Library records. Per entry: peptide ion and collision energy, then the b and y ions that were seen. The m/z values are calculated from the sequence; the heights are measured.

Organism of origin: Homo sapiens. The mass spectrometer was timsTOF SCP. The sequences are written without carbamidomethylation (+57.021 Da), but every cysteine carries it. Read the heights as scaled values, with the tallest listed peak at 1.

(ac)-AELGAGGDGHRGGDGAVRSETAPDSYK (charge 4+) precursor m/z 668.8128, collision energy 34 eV
mz=243.10 int=0.276 b2, mz=310.18 int=0.567 y2, mz=356.18 int=0.543 b3, mz=397.21 int=0.224 y3
mz=413.20 int=0.129 b4, mz=512.24 int=0.590 y4, mz=598.28 int=0.338 b7, mz=662.33 int=0.609 y12 2+
mz=713.31 int=0.557 b8, mz=748.35 int=0.476 y14 2+, mz=770.33 int=0.543 b9, mz=781.37 int=1.000 y7
mz=997.45 int=0.281 y9, mz=1037.98 int=0.405 y20 2+

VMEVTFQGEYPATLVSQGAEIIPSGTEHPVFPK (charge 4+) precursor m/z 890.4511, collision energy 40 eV
mz=231.12 int=0.392 b2, mz=244.17 int=0.361 y2, mz=360.16 int=0.979 b3, mz=391.23 int=0.495 y3
mz=459.23 int=0.855 b4, mz=477.76 int=0.737 y8 2+, mz=549.78 int=0.964 y10 2+, mz=560.27 int=0.500 b5
mz=587.36 int=0.454 y5, mz=598.31 int=0.974 y11 2+, mz=654.85 int=0.583 y12 2+, mz=707.34 int=0.294 b6
mz=711.39 int=0.562 y13 2+, mz=775.91 int=0.454 y14 2+, mz=835.40 int=0.392 b7, mz=839.94 int=0.464 y16 2+
mz=892.42 int=0.500 b8, mz=903.97 int=1.000 y17 2+, mz=947.49 int=0.737 y18 2+, mz=954.50 int=0.407 y8
mz=997.02 int=0.356 y19 2+, mz=1021.47 int=0.247 b9, mz=1098.56 int=0.237 y10, mz=1104.09 int=0.330 y21 2+
mz=1139.61 int=0.598 y22 2+, mz=1184.53 int=0.392 b10, mz=1195.61 int=0.201 y11, mz=1421.78 int=0.258 y13
mz=1426.73 int=0.397 y27 2+

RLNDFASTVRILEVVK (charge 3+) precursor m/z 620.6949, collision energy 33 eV
mz=499.26 int=0.432 b4, mz=580.81 int=0.909 b10 2+, mz=637.35 int=0.402 b11 2+, mz=646.33 int=0.159 b5
mz=693.90 int=0.682 b12 2+, mz=717.37 int=0.758 b6, mz=758.42 int=0.629 b13 2+, mz=807.95 int=1.000 b14 2+
mz=857.49 int=0.795 b15 2+

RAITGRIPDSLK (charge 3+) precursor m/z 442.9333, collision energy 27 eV
mz=280.16 int=0.265 y5 2+, mz=328.20 int=0.814 b6 2+, mz=341.23 int=0.603 b3, mz=384.75 int=0.146 b7 2+
mz=433.27 int=0.781 b8 2+, mz=443.26 int=0.603 y8 2+, mz=490.79 int=1.000 b9 2+, mz=499.30 int=0.729 b5
mz=534.30 int=0.556 b10 2+, mz=559.31 int=0.483 y5, mz=590.84 int=0.881 b11 2+, mz=672.39 int=0.139 y6
mz=986.56 int=0.358 y9

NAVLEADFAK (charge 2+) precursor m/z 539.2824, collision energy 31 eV
mz=285.16 int=0.632 b3, mz=365.22 int=0.703 y3, mz=480.25 int=0.330 y4, mz=527.28 int=0.577 b5
mz=551.28 int=0.758 y5, mz=680.33 int=0.769 y6, mz=793.41 int=1.000 y7, mz=892.48 int=0.352 y8

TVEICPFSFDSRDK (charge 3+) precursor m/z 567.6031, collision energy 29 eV
mz=262.14 int=0.517 y2, mz=330.17 int=0.423 b3, mz=427.70 int=0.526 y7 2+, mz=443.25 int=0.314 b4
mz=501.24 int=0.423 y8 2+, mz=505.27 int=0.258 y4, mz=549.76 int=0.901 y9 2+, mz=603.28 int=0.549 b5
mz=620.30 int=0.291 y5, mz=629.78 int=0.779 y10 2+, mz=686.32 int=0.465 y11 2+, mz=750.84 int=1.000 y12 2+
mz=767.37 int=0.183 y6, mz=800.38 int=0.704 y13 2+, mz=854.40 int=0.399 y7, mz=1001.47 int=0.343 y8
mz=1098.52 int=0.216 y9, mz=1258.55 int=0.103 y10

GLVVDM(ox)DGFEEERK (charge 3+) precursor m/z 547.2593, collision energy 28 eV
mz=303.21 int=0.508 y2, mz=369.25 int=0.598 b4, mz=432.26 int=0.418 y3, mz=505.23 int=0.529 y8 2+
mz=561.30 int=0.392 y4, mz=578.75 int=0.545 y9 2+, mz=636.26 int=0.556 y10 2+, mz=685.80 int=1.000 y11 2+
mz=690.34 int=0.423 y5, mz=735.33 int=0.767 y12 2+, mz=803.36 int=0.222 b8, mz=837.41 int=0.444 y6
mz=894.43 int=0.524 y7, mz=1009.46 int=0.180 y8

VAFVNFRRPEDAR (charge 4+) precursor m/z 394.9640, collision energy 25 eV
mz=246.16 int=0.735 y2, mz=318.18 int=0.686 b3, mz=587.28 int=1.000 y5, mz=666.35 int=0.794 b11 2+
mz=678.36 int=0.608 b6, mz=739.39 int=0.412 y12 2+

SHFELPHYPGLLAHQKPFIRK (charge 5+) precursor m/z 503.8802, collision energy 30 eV
mz=225.10 int=0.669 b2, mz=282.19 int=0.392 y4 2+, mz=303.21 int=0.346 y2, mz=330.71 int=0.908 y5 2+
mz=372.17 int=0.639 b3, mz=416.30 int=0.323 y3, mz=424.71 int=1.000 b7 2+, mz=501.21 int=0.608 b4
mz=506.24 int=0.961 b8 2+, mz=527.32 int=0.769 y8 2+, mz=562.84 int=0.677 y9 2+, mz=563.37 int=0.692 y4
mz=583.27 int=0.700 b10 2+, mz=614.29 int=0.639 b5, mz=619.38 int=0.992 y10 2+, mz=639.82 int=0.969 b11 2+
mz=660.42 int=0.861 y5, mz=675.92 int=0.800 y11 2+, mz=711.35 int=0.469 b6, mz=752.96 int=0.423 y13 2+
mz=788.51 int=0.492 y6, mz=848.40 int=0.477 b7, mz=916.57 int=0.531 y7, mz=1011.47 int=0.516 b8

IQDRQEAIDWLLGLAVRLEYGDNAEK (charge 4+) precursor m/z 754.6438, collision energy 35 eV
mz=461.24 int=0.927 y4, mz=535.27 int=0.991 b9 2+, mz=628.31 int=0.764 b10 2+, mz=633.28 int=0.655 y6
mz=682.84 int=0.854 y12 2+, mz=684.85 int=0.864 b11 2+, mz=739.39 int=0.854 y13 2+, mz=767.90 int=0.582 y14 2+
mz=824.44 int=1.000 y15 2+, mz=841.42 int=0.937 b7, mz=880.98 int=0.836 y16 2+, mz=954.50 int=0.482 b8
mz=1069.53 int=0.573 b9

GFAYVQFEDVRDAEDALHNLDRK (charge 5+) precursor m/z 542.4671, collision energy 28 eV
mz=276.13 int=0.852 b3, mz=418.24 int=0.500 y3, mz=439.20 int=0.481 b4, mz=483.78 int=0.315 y8 2+
mz=538.27 int=0.722 b5, mz=541.29 int=1.000 y9 2+, mz=645.37 int=0.583 y5, mz=698.84 int=0.843 y12 2+
mz=782.43 int=0.806 y6

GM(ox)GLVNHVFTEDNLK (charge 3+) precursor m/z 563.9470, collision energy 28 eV
mz=658.34 int=0.690 y11 2+, mz=719.36 int=0.667 y6, mz=743.39 int=0.643 y13 2+, mz=866.43 int=0.476 y7
mz=965.49 int=1.000 y8